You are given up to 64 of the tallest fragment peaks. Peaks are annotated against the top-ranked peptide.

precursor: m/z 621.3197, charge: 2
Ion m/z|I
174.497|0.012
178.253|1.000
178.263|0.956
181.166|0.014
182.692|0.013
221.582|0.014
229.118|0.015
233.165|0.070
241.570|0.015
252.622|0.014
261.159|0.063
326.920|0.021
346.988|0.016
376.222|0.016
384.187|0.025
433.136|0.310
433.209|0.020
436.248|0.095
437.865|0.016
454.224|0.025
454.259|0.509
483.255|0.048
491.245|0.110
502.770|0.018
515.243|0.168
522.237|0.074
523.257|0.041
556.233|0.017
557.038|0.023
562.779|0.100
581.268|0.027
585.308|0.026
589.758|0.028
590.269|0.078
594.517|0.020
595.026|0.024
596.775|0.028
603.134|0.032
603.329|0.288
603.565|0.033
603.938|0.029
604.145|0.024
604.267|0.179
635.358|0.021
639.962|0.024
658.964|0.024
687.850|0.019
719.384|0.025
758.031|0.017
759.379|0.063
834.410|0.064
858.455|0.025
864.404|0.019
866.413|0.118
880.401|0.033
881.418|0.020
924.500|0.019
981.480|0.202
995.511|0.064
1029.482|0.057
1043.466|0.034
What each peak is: 384.19 (y3), 483.26 (y4), 719.38 (y6), 834.41 (y7), 981.48 (y8), 491.25 (y8(2+)), 261.16 (b2), 523.26 (b4), 759.38 (b6), 858.46 (b7), 995.51 (b8), 562.78 (b9(2+)), 229.12 (y2-H2O), 233.17 (a2)
Proposed peptide: FIFDVHVHEV
Confidence in the match: confident, 99%
Formula: C60H84N14O15 | Monoisotopic mass: 1240.6241 Da | Matched intensity: 17% | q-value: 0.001 | Source protein: Plexin-B2 (PLXNB2, O15031) | Location: 1698-1707 | Species: Homo sapiens | Precursor neutral mass: 1240.625 Da | Stretches of unproven order: F1-I2, V5-H6

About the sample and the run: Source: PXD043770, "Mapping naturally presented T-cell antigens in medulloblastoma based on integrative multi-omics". Sample source (organism): Homo sapiens. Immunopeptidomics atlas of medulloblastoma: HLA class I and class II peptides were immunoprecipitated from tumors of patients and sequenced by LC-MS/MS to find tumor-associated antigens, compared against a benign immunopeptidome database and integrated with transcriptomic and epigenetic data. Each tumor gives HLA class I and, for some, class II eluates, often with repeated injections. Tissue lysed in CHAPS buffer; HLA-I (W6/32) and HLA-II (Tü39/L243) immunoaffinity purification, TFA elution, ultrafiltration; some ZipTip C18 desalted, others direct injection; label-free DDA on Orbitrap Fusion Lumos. Recorded for this sample: material: brain tumor tissue; clinical group: medulloblastoma; extract: HLA class I immunoprecipitation (W6/32). No protease was used to prepare these peptides. MS instrument: Orbitrap Fusion Lumos | fragmentation: CID.